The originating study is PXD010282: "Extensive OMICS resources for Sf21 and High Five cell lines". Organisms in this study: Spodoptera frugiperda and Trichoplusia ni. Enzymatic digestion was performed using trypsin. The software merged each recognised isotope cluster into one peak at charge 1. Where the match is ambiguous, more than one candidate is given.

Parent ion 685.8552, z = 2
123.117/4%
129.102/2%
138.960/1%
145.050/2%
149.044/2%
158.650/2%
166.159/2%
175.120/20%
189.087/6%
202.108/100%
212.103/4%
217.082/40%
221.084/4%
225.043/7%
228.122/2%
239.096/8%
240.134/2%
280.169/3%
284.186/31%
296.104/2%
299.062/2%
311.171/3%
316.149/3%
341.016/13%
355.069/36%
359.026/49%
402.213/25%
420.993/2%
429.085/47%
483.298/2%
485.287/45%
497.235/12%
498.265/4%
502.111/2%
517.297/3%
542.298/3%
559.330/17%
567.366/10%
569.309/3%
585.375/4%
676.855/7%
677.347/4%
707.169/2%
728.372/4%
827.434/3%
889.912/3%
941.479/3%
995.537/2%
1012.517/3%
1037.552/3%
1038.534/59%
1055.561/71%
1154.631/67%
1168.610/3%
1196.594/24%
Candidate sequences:
1. SEVPNVADRVER | 90%
Elemental formula: C56H95N19O21
Precursor mass error: +0.6 ppm
Explained intensity: 45%
Backbone bonds with an ion: 4 of 11
Order not shown by the fragments: S1-E2, P4-D8, R9-E11
Annotated peaks: 1055.561: y9, 1154.631: y10, 1038.534: y9-NH3, 217.082: b2, 1196.594: b11, 175.120: y1, 559.330: y4, 497.235: internal PNVAD, 676.855: parent-H2O++, 189.087: a2, 728.372: y6-NH3, 212.103: internal PN, 677.347: parent-NH3++, 941.479: y8-NH3, 1037.552: y9-H2O, 311.171: internal VPN, 569.309: y10-NH3++, 827.434: y7-NH3, 316.149: b3